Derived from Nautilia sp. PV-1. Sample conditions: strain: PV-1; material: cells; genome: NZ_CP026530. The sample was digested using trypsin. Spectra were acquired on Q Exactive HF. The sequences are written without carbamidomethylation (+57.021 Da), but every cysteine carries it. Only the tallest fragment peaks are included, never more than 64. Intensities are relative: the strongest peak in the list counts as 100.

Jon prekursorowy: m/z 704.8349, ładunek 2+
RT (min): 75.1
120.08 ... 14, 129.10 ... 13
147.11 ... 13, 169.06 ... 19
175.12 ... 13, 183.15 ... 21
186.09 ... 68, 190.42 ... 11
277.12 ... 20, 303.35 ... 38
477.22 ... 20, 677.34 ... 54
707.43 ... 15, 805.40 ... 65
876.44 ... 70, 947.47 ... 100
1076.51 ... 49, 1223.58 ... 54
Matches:
1. GQFEAAQSLGMNR | very strong
PTMs: none | Precursor error: -0.9 ppm | Explained intensity: 83% | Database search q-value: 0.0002 | Source protein: Amino acid ABC transporter, permease protein, 3-TM region, His/Glu/Gln/Arg/opine (NAMH_0587, B9L8P5) | Protein positions: 133-145 | Order not fixed by the main ion series: G1-Q2, S8-L9, G10-N12
Fragment matches: 120.08: Imm-F, 169.06: b2-NH3, 175.12: y1, 186.09: b2, 277.12: int. FE, 477.22: y4, 677.34: y6, 805.40: y7, 876.44: y8, 947.47: y9, 1076.51: y10, 1223.58: y11